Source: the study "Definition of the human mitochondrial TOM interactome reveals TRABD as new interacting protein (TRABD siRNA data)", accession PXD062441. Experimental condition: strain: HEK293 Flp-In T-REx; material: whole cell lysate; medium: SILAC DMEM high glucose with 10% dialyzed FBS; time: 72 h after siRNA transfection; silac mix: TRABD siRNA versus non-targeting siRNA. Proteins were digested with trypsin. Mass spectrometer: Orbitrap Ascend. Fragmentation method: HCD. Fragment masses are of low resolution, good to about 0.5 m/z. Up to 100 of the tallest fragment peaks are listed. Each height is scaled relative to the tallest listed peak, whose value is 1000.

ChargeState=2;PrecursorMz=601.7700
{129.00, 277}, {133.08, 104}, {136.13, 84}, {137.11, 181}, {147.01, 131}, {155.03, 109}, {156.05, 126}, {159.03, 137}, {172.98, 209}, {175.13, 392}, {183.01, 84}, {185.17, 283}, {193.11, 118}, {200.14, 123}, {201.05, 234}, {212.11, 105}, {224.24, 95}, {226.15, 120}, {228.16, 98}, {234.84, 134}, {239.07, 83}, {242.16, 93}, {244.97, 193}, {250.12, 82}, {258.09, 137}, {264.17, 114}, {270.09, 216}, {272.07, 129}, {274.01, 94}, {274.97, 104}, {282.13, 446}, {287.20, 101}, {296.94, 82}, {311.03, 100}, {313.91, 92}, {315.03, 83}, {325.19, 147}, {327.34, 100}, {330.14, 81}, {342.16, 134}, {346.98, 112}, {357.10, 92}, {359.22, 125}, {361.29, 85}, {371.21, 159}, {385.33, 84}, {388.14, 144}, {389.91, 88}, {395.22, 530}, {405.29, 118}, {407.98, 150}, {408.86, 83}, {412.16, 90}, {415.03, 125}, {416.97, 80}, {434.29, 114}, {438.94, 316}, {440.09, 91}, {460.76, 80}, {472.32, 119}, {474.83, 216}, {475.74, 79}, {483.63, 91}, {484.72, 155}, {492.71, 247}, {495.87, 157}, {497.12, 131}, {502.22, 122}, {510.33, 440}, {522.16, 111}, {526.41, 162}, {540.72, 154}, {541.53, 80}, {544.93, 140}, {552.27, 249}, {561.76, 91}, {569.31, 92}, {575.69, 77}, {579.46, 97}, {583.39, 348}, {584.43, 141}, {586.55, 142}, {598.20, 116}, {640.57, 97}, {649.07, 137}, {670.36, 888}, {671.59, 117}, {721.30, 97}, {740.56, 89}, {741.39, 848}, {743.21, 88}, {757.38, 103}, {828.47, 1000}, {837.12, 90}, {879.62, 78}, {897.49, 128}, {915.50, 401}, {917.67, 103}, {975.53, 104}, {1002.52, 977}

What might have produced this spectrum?
EASSSAC[Carbamidomethyl]DLPR[Label:13C(6)15N(4)], secure, 99%

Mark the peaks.
185.17 (y1 +R[Label:13C(6)15N(4)]) | 282.13 (y2 +P) | 395.22 (y3 +L) | 510.33 (y4 +D) | 670.36 (y5 +C[Carbamidomethyl]) | 741.39 (y6 +A) | 828.47 (y7 +S) | 915.50 (y8 +S) | 1002.52 (y9 +S) | 201.05 (b2 +EA) | 264.17 (y2-H2O) | 897.49 (y8-H2O) | 270.09 (b3-H2O) | 357.10 (b4-H2O)

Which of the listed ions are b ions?
b2.

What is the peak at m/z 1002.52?
The annotation at m/z 1002.52 is y9, which stands for the last 9 residues (SSSACDLPR), charge 1+.

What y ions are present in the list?
y1, y2, y3, y4, y5, y6, y7, y8 and y9.

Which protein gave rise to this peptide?
2-aminoethanethiol dioxygenase (ADO, Q96SZ5), residues 233 to 243.